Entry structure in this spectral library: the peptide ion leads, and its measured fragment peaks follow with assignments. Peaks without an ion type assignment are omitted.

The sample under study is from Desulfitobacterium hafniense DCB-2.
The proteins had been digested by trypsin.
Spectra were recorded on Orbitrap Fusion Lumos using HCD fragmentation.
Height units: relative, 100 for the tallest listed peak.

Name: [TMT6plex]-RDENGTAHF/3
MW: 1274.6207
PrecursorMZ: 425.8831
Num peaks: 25
110.072 100 immonium H
120.081 26 immonium F
166.087 8 y1+
181.109 2 internal AH-CO
209.104 3 internal AH
230.171 4 whole tag
251.154 8 b2++
285.136 3 y2-H2O+
303.147 8 y2+
315.676 4 b3++
372.698 5 b4++
401.209 14 b5++
442.727 22 b6-H2O++
451.733 24 b6++
478.246 3 b7-H2O++
484.275 6 b2-NH3+
487.252 9 b7++
613.318 6 b3-NH3+
784.383 3 b5-NH3+
801.409 4 b5+
874.462 7 a6+
884.447 4 b6-H2O+
902.459 8 b6+
945.500 9 a7+
973.494 3 b7+
Match confidence: 99%

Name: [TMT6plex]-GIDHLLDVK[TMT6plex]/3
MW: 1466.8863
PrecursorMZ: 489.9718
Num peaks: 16
110.072 59 immonium H
230.171 26 whole tag
287.193 3 b1+
326.686 33 b4++
372.283 3 a2+
376.278 24 y1+
383.229 3 b5++
400.278 6 b2+
475.347 29 y2+
515.306 100 b3+
590.374 28 y3+
624.370 8 a4+
634.354 4 b4-H2O+
652.365 32 b4+
703.458 25 y4+
816.543 3 y5+
Match confidence: 99%